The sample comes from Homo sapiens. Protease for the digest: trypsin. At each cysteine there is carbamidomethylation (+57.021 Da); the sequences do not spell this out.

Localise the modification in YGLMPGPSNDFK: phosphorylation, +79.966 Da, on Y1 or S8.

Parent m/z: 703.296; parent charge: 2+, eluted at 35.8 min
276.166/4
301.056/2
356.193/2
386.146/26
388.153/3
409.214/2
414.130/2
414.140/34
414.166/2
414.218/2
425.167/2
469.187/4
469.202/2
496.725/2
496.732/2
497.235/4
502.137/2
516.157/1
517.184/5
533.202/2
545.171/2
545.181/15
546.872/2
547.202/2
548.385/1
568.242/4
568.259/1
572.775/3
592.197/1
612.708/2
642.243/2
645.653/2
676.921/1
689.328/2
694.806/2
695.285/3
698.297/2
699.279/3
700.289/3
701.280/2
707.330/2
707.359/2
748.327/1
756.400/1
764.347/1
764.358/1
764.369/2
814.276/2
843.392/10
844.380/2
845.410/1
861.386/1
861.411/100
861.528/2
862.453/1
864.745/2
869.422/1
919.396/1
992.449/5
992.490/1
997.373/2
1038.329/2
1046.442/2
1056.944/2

Evidence: b3 at 414.140, b4 at 545.181 and y8 at 861.411. Fits Y1. Does not fit S8. Position of the modification: Y1. Written out: Y(+79.97)GLMPGPSNDFK.

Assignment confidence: 0.99
Assignments:
m/z 861.411: y8
m/z 414.140: b3
m/z 386.146: a3
m/z 545.181: b4
m/z 843.392: y8-H2O
m/z 517.184: a4
m/z 992.449: y9
m/z 572.775: y11-H2O++
m/z 301.056: b2
m/z 997.373: b9
m/z 707.330: y6
m/z 409.214: y3
m/z 642.243: b5
m/z 496.732: y9++
m/z 844.380: y8-NH3
m/z 689.328: y6-H2O
m/z 764.358: y7